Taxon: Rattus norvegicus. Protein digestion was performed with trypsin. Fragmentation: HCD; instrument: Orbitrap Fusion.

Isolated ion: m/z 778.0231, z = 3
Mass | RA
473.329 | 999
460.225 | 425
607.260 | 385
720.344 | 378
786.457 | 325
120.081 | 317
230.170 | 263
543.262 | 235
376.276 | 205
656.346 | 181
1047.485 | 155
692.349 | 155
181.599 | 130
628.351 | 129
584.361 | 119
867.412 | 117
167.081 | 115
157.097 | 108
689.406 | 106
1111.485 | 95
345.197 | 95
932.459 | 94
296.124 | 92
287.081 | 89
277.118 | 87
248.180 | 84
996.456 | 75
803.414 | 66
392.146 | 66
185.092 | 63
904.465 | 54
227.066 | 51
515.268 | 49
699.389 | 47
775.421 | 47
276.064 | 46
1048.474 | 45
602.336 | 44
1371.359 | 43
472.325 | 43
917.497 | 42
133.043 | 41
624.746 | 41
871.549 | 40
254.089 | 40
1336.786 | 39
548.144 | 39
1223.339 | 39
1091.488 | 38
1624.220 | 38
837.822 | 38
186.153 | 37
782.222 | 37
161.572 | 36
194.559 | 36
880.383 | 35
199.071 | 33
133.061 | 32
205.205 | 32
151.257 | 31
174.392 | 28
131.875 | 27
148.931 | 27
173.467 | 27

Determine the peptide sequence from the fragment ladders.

The precursor at m/z 778.0231, charge 3+, has a neutral mass of 2331.047 Da.

For the y series, read from the C-terminus and start from water plus a proton (19.018):
y1 376.276: +357.258 = K(+229.16)
y2 473.329: +97.053 = P
y4 689.406: +216.077 = a gap that fits D + T, or E + S (order open)
y5 786.457: +97.051 = P
y6 917.497: +131.040 = M
Last y -> MH+ (whole peptide): 1414.56 = residues not identified by this step

b ions in order from the N-terminus, measured from a proton (1.007):
b1 345.197: +344.190 = D with the terminal +229.16
b2 460.225: +115.028 = D
b3 607.260: +147.035 = M(+15.99)
b4 720.344: +113.084 = L/I
b5 867.412: +147.068 = F
b6 996.456: +129.044 = E
b7 1111.485: +115.029 = D

Between the cleavages of b 1111.485 and y 917.497, by the precursor mass: 304.08 = residues not identified by this step

That gives (tmt)-DDM(ox)LFED[304.08 Da]MP[216.077 Da]PK(tmt); these steps do not settle the rest. Each L may be isoleucine.

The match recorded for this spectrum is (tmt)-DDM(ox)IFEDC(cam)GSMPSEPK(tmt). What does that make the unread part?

304.08 = C(cam)GS (calculated 304.084)
216.077 = SE (calculated 216.075)
Whole peptide: calculated 2331.047 Da, measured 2331.047.

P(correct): 0.99
Fragment ions:
mz,ion
376.276,y1 +K(tmt)
473.329,y2 +P
689.406,y4 +SE
786.457,y5 +P
917.497,y6 +M
345.197,b1 +(tmt)-D
460.225,b2 +D
607.260,b3 +M(ox)
720.344,b4 +I
867.412,b5 +F
996.456,b6 +E
1111.485,b7 +D
584.361,y3-18
543.262,b3-64
656.346,b4-64
803.414,b5-64
932.459,b6-64
1047.485,b7-64
692.349,a4
157.097,int. PS-28
167.081,int. PS-18
185.092,int. PS
276.064,int. DC(cam)
277.118,int. FE
392.146,int. FED
120.081,imm. F
133.043,imm. C(cam)
230.170,intact tag